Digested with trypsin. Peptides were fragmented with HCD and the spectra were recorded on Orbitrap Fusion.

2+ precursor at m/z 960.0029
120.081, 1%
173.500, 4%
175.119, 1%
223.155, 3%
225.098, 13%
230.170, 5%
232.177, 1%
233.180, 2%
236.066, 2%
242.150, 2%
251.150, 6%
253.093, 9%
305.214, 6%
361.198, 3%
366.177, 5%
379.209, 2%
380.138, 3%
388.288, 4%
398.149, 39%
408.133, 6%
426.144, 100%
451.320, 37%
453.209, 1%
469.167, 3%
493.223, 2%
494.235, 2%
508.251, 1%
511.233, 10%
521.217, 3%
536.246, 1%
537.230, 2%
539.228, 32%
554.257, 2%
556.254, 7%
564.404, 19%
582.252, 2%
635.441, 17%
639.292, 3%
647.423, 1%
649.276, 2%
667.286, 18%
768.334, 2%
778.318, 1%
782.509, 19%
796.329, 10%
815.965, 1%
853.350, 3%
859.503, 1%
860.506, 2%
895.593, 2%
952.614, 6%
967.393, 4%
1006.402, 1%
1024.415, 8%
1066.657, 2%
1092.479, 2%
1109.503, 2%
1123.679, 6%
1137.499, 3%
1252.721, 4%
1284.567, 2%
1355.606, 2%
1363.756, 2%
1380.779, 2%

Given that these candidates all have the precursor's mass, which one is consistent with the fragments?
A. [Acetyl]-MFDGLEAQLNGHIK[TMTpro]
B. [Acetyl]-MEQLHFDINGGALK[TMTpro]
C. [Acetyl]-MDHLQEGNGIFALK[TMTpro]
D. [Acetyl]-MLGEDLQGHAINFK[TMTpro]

C
Looking at matched b and y ions, we get 3 for A, 5 for B, 21 for C and 1 for D.

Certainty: 99%
Ion assignments:
120.081 → immonium F
223.155 → internal HL-CO
225.098 → internal DH-CO
242.150 → internal LQ
251.150 → internal HL
253.093 → internal DH
305.214 → intact tag
366.177 → internal DHL
379.209 → internal HLQ
398.149 → a3
408.133 → b3-H2O
426.144 → b3
451.320 → y1
494.235 → internal DHLQ
508.251 → internal HLQE
511.233 → a4
521.217 → b4-H2O
539.228 → b4
564.404 → y2
635.441 → y3
639.292 → a5
649.276 → b5-H2O
667.286 → b5
768.334 → a6
778.318 → b6-H2O
782.509 → y4
796.329 → b6
815.965 → y12^2+
853.350 → b7
895.593 → y5
952.614 → y6
967.393 → b8
1006.402 → b9-H2O
1024.415 → b9
1066.657 → y7
1109.503 → a10
1123.679 → y8
1137.499 → b10
1252.721 → y9
1284.567 → b11
1355.606 → b12
1363.756 → y10-NH3
1380.779 → y10